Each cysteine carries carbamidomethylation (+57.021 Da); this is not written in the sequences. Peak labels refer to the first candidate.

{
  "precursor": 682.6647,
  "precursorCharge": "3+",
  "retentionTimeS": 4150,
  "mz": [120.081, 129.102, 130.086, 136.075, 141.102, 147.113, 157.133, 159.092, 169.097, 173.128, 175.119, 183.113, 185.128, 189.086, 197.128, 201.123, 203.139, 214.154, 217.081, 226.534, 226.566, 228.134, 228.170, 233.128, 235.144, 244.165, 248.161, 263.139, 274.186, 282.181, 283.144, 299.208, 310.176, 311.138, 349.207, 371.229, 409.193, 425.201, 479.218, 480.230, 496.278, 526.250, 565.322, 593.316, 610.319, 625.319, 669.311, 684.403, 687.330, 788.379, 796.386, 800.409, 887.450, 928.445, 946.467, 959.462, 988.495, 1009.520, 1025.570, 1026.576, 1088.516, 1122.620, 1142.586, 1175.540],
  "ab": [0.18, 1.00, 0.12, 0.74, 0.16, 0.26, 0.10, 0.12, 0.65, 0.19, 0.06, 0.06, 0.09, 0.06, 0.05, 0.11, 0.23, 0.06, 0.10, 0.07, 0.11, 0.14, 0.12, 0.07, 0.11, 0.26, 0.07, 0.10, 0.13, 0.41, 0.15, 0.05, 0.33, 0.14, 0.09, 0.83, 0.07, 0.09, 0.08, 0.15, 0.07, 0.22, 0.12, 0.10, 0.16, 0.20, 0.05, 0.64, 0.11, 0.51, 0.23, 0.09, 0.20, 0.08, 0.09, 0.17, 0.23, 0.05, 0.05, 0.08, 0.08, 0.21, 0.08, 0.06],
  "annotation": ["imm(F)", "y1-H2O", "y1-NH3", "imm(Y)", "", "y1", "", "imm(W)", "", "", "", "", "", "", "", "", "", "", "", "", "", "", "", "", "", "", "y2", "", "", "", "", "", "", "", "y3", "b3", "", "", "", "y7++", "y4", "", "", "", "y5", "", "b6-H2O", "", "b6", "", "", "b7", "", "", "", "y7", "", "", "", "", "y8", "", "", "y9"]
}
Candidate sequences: {"LKENDSIASEYWNFTTK": 0.99}
Elemental formula: C92H136N22O31 | Calculated mass: 2044.9742 Da | Precursor error: -0.9 ppm | Share of listed intensity explained: 37% | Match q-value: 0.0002 | From protein: Fibronectin type III domain-containing protein (Ferpe_0089, H9U9Q8) | Order taken from the database: L1-E3, N4-S6, Y11-W12
Looks chimeric with: VKAPYDGAGSLTVYVTDYK [z=3] - 228.17 (b2) | 299.21 (b3) | 310.18 (y2) | 425.20 (y3) | 526.25 (y4) | 625.32 (y5) | 788.38 (y6) | 887.45 (y7) | 946.47 (b10) | 988.50 (y8)

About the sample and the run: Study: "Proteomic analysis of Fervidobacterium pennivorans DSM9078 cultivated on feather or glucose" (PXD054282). The sample derives from Fervidobacterium pennivorans DSM 9078. Experimental condition: strain: DSM 9078; genome: CP003260. Peptides were generated by digestion with trypsin. The spectra were recorded on Orbitrap Exploris 480.